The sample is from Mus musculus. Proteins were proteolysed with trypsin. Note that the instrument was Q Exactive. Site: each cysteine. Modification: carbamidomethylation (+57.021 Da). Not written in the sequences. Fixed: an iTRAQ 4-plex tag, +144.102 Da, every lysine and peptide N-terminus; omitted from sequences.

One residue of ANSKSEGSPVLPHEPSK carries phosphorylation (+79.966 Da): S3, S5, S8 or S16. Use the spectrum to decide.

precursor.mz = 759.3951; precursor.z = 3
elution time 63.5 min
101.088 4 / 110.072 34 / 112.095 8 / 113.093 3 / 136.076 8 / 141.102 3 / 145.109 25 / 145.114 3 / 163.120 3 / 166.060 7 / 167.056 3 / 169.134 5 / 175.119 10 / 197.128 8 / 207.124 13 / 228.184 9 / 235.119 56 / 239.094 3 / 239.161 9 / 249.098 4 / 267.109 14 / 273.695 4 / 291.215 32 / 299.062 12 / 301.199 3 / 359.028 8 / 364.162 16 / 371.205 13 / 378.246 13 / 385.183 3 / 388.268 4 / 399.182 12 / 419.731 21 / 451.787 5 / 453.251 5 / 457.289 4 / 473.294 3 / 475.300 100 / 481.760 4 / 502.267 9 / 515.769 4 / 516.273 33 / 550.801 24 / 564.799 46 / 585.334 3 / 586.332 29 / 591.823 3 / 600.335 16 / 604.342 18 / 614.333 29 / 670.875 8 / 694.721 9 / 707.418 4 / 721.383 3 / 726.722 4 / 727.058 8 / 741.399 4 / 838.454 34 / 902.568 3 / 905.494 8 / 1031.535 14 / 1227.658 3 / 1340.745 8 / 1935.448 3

Compatible with b6 2+ at 453.251, b7 2+ at 481.760 and b6 at 905.494: S8. Not compatible: S5. On the basis of b6 2+ at 453.251, b7 2+ at 481.760 and b6 at 905.494, the site that fits is S8, not S3. Checked against y6 2+ at 419.731, y3 at 475.300 and y6 at 838.454: S8 fits, no fit for S16. The modification resides on S8; written in full, ANSKSEGS[Phospho]PVLPHEPSK.

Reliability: confident, 99%
Identified fragments: 291.215: y1 +K; 378.246: y2 +S; 475.300: y3 +P; 604.342: y4 +E; 741.399: y5 +H; 371.205: y5 2+; 838.454: y6 +P; 419.731: y6 2+; 905.494: b6; 453.251: b6 2+; 481.760: b7 2+ +G; 457.289: y3-H2O; 586.332: y4-H2O; 1031.535: b8-H3PO4; 516.273: b8-H3PO4 2+; 564.799: b9-H3PO4 2+; 1227.658: b10-H3PO4; 614.333: b10-H3PO4 2+; 1340.745: b11-H3PO4; 670.875: b11-H3PO4 2+; 169.134: int PV-CO; 197.128: int PV; 207.124: int PH-CO; 235.119: int PH; 249.098: int HE-H2O; 267.109: int HE; 364.162: int PHE; 110.072: H immonium; 145.109: cleaved tag